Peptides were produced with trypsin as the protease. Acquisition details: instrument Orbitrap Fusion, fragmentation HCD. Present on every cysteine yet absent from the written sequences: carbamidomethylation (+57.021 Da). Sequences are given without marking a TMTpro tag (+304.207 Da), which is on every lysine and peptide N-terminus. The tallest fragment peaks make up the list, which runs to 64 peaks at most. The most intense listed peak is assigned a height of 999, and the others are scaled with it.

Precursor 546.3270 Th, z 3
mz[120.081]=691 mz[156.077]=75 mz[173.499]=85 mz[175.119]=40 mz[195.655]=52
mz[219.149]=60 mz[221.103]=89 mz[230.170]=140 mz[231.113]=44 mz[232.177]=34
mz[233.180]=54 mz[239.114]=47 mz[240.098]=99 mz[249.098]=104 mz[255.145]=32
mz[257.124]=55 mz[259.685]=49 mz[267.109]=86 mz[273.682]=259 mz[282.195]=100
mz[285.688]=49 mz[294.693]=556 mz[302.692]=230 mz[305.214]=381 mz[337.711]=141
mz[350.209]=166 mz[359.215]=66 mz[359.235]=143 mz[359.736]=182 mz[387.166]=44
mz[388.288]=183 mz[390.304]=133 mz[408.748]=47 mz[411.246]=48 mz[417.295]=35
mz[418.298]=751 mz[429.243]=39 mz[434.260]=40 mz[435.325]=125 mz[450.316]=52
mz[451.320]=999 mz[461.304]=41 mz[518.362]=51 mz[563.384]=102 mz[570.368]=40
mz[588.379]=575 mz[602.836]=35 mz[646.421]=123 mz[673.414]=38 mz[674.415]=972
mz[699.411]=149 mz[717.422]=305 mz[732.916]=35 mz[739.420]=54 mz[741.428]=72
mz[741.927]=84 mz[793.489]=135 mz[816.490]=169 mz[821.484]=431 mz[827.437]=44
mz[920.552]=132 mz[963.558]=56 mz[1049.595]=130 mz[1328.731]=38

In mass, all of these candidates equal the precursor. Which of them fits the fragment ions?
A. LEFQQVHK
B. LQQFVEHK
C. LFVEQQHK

LQQFVEHK, candidate B.

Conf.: very high, 99%
Peak labels: 451.320: y1 | 674.415: b3 | 418.298: b1 | 120.081: imm(F) | 588.379: y2 | 294.693: y2^2 | 821.484: b4 | 305.214: tag ion | 717.422: y3 | 816.490: y4 | 350.209: y3-18^2 | 699.411: y3-18 | 793.489: a4 | 390.304: a1 | 920.552: b5 | 1049.595: b6 | 646.421: a3 | 249.098: internal EH-18 | 267.109: internal EH | 359.215: y3^2 | 963.558: y5 | 257.124: internal QQ | 518.362: a2 | 239.114: internal EH-28 | 408.748: y4^2 | 570.368: y2-18